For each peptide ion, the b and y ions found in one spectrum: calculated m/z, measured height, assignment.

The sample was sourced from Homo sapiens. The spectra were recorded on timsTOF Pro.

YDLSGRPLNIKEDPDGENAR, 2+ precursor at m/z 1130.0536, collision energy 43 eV
• 546.263:770 y5
• 758.343:737 y7
• 873.370:164 y8
• 1002.412:770 y9
• 1129.600:999 b10
• 1130.507:442 y10

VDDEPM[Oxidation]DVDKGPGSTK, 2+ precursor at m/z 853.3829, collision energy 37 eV
• 248.160:676 y2
• 330.130:330 b3
• 335.193:518 y3
• 459.172:315 b4
• 489.267:571 y5
• 546.288:999 y6
• 556.225:639 b5
• 674.383:518 y7
• 703.260:390 b6
• 789.410:353 y8
• 818.287:473 b7
• 888.479:346 y9
• 917.356:165 b8
• 1003.505:413 y10
• 1032.383:360 b9
• 1150.541:390 y11
• 1247.594:75 y12
• 1458.605:75 b14

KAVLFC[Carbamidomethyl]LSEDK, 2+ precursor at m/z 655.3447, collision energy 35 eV
• 262.140:481 y2
• 299.208:509 b3
• 391.182:424 y3
• 412.292:471 b4
• 478.214:811 y4
• 559.360:999 b5
• 591.298:565 y5
• 719.391:914 b6
• 751.329:659 y6
• 832.475:462 b7
• 898.398:839 y7
• 919.507:198 b8
• 1011.482:603 y8
• 1048.550:254 b9
• 1110.550:547 y9
• 1163.577:556 b10
• 1181.587:923 y10

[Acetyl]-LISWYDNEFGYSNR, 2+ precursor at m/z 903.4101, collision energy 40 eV
• 269.186:497 b2
• 289.162:104 y2
• 356.218:904 b3
• 376.194:511 y3
• 539.257:439 y4
• 542.297:185 b4
• 596.279:999 y5
• 705.361:226 b5
• 743.347:502 y6
• 820.388:402 b6
• 872.390:398 y7
• 934.430:99 b7
• 986.433:280 y8
• 1063.473:470 b8
• 1101.460:570 y9
• 1210.542:181 b9
• 1264.523:628 y10
• 1267.563:118 b10
• 1450.602:163 y11
• 1537.634:389 y12

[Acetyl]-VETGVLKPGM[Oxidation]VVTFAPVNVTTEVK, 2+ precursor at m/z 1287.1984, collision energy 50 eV
• 372.177:500 b3
• 429.198:617 b4
• 528.266:480 b5
• 577.319:617 y5
• 641.350:696 b6
• 676.388:411 y6
• 769.445:999 b7
• 986.552:353 y9
• 1057.589:343 y10

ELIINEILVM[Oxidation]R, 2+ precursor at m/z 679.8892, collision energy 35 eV
• 243.134:404 b2
• 356.218:397 b3
• 421.223:511 y3
• 534.307:366 y4
• 647.391:320 y5
• 712.388:229 b6
• 776.433:480 y6
• 890.476:999 y7
• 1003.560:191 y8
• 1116.645:290 y9